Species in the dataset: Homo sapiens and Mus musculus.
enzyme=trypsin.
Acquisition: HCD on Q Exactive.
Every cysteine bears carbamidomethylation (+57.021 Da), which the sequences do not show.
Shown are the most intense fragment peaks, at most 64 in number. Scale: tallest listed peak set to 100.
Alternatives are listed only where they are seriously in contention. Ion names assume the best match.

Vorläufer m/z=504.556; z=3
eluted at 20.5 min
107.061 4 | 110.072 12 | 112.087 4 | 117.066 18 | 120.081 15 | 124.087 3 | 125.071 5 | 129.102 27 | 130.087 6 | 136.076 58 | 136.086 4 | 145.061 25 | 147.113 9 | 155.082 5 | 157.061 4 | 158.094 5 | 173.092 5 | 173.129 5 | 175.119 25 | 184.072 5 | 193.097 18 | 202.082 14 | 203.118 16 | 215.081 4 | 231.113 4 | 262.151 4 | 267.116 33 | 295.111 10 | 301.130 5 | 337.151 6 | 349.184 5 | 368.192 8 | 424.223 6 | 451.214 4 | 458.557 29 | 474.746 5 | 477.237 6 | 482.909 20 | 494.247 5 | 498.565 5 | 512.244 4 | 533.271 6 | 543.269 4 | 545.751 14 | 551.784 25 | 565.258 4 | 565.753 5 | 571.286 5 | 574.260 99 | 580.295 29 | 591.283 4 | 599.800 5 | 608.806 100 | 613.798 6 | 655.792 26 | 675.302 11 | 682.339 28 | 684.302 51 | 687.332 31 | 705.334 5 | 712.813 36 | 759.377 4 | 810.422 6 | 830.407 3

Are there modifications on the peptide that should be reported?
Modifications to report: none.

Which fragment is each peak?
175.119 y(1) +R, 262.151 y(2) +S, 349.184 y(3) +S, 512.244 y(4) +Y, 545.751 y(9)²⁺, 574.260 y(10)²⁺ +G, 655.792 y(11)²⁺ +Y, 684.302 y(12)²⁺ +G, 712.813 y(13)²⁺ +G, 145.061 b(2) +SG, 202.082 b(3) +G, 158.094 y(1)-NH3, 565.258 y(10)-H2O²⁺, 565.753 y(10)-NH3²⁺, 184.072 b(3)-H2O, 117.066 a(2), 112.087 Imm-R-NH3, 136.076 Imm-Y

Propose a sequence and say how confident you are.
SGGYGGSRDYYSSR
Assignment confidence: 0.99

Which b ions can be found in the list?
b2 and b3.

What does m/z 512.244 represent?
m/z 512.244 is y(4): the last 4 residues (YSSR), charge 1+.

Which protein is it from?
Cold-inducible RNA-binding protein (CIRBP, Q14011, Homo sapiens), residues 132 to 145.

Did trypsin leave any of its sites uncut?
Cleavage was missed after R8, for a total of 1.